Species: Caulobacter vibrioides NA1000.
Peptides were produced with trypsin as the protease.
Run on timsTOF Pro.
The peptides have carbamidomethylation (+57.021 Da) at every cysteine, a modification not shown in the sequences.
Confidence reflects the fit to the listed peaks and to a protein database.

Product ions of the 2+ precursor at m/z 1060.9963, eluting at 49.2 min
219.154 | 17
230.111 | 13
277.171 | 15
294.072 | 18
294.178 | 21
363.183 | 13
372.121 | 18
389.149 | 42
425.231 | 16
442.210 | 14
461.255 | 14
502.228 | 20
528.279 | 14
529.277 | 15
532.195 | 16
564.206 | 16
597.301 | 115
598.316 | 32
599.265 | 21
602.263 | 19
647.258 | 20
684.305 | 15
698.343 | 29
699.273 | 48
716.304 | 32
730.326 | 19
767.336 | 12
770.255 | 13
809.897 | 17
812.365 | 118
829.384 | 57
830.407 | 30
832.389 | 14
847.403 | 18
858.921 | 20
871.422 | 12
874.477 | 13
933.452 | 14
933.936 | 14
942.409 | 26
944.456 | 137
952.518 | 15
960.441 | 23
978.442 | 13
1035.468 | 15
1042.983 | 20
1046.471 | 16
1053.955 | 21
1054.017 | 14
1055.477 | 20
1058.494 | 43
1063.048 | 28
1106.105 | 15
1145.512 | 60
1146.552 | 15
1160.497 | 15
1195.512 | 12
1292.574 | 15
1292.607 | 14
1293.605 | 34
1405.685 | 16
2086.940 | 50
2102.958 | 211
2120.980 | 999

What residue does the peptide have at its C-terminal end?
That is lysine (K).

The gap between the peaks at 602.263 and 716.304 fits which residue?
Gap of 114.041 observed, consistent with residue mass 114.043 for asparagine (N).

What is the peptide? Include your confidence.
QEMVNNIFSNPSYATMFK (firm, 99%)

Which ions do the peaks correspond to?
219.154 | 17 unknown
230.111 | 13 a2
277.171 | 15 unknown
294.072 | 18 unknown
294.178 | 21 y2
363.183 | 13 unknown
372.121 | 18 b3-17
389.149 | 42 b3
425.231 | 16 unknown
442.210 | 14 unknown
461.255 | 14 unknown
502.228 | 20 unknown
528.279 | 14 unknown
529.277 | 15 unknown
532.195 | 16 unknown
564.206 | 16 unknown
597.301 | 115 y5
598.316 | 32 unknown
599.265 | 21 unknown
602.263 | 19 b5
647.258 | 20 unknown
684.305 | 15 unknown
698.343 | 29 unknown
699.273 | 48 b6-17
716.304 | 32 b6
730.326 | 19 unknown
767.336 | 12 unknown
770.255 | 13 unknown
809.897 | 17 unknown
812.365 | 118 b7-17
829.384 | 57 b7
830.407 | 30 unknown
832.389 | 14 unknown
847.403 | 18 y7
858.921 | 20 unknown
871.422 | 12 unknown
874.477 | 13 unknown
933.452 | 14 unknown
933.936 | 14 unknown
942.409 | 26 unknown
944.456 | 137 y8
952.518 | 15 unknown
960.441 | 23 unknown
978.442 | 13 unknown
1035.468 | 15 unknown
1042.983 | 20 unknown
1046.471 | 16 b9-17
1053.955 | 21 unknown
1054.017 | 14 unknown
1055.477 | 20 unknown
1058.494 | 43 y9
1063.048 | 28 unknown
1106.105 | 15 unknown
1145.512 | 60 y10
1146.552 | 15 unknown
1160.497 | 15 b10-17
1195.512 | 12 unknown
1292.574 | 15 unknown
1292.607 | 14 y11
1293.605 | 34 unknown
1405.685 | 16 y12
2086.940 | 50 unknown
2102.958 | 211 unknown
2120.980 | 999 p